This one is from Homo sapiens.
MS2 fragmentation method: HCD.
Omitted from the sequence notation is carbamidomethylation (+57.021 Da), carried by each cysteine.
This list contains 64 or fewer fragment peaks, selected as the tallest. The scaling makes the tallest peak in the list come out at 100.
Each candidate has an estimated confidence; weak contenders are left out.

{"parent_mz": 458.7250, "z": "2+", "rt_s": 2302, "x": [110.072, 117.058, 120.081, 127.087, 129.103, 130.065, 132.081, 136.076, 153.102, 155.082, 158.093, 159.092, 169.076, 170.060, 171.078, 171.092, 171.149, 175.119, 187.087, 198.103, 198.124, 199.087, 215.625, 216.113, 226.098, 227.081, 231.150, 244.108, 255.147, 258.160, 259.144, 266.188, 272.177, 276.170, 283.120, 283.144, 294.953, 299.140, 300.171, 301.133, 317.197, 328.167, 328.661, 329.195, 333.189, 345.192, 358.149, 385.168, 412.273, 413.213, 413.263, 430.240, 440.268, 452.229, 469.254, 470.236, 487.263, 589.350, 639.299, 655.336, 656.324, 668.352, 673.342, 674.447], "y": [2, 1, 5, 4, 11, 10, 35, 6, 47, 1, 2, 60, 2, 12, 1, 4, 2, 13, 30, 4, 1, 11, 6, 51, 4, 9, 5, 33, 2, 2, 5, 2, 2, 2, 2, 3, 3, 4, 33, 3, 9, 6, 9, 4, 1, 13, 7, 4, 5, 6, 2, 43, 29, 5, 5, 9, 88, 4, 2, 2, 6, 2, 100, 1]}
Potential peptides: {"GWWGPGTR": 0.99}
Calculated monoisotopic mass: 915.4351 Da
Bond coverage: 6 of 7
Protein match: Epoxide hydrolase 1 (EPHX1, P07099)
Position in protein: 32-39
Protein's organism: Homo sapiens
Explained peaks: 127.087 -> int GP-CO, 155.082 -> int GP, 158.093 -> y1-NH3, 159.092 -> W immonium, 175.119 -> y1, 215.625 -> y4 2+, 216.113 -> a2, 226.098 -> b2-H2O, 244.108 -> b2, 258.160 -> y2-H2O, 276.170 -> y2, 328.167 -> y6-H2O 2+, 328.661 -> y6-NH3 2+, 333.189 -> y3, 413.213 -> y4-NH3, 430.240 -> y4, 469.254 -> y5-H2O, 470.236 -> y5-NH3, 487.263 -> y5, 655.336 -> y6-H2O, 673.342 -> y6